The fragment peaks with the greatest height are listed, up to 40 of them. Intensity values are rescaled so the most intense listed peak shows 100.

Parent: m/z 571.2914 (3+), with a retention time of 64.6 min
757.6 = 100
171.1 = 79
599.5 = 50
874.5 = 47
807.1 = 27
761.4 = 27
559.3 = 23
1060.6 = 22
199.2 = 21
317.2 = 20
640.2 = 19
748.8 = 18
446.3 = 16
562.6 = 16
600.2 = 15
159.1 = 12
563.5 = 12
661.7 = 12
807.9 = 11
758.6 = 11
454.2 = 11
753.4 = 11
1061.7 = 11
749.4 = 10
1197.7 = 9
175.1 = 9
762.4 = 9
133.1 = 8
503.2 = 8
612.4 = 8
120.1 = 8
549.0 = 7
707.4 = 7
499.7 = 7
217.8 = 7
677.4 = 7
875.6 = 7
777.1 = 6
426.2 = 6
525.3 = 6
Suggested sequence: VVC[Carbamidomethyl]GVHWLSDIEAAR - 99%
Modifications: carbamidomethylation on C3; Precursor error: +0.7 ppm; Explained intensity: 69%; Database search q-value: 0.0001; Order not fixed by the main ion series: G4-V5, S9-D10
Ions assigned:
y13++	757.6
a2	171.1
y10++	599.5
y8	874.5
y14++	807.1
y7	761.4
y5	559.3
y9	1060.6
b2	199.2
y3	317.2
y4	446.3
Imm-W	159.1
y9 13C	1061.7
y10	1197.7
y1	175.1
y7 13C	762.4
y12++	677.4
y8 13C	875.6

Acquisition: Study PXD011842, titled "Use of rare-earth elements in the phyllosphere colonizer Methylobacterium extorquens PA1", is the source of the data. The sample under study is from Methylorubrum extorquens PA1. Recorded for this sample: strain: PA1; material: bacterial cells; setting: in planta (Arabidopsis thaliana phyllosphere). Protein cleavage by trypsin. Measured on Orbitrap Fusion (HCD). Low-resolution MS/MS; allow 0.5 m/z on fragment masses.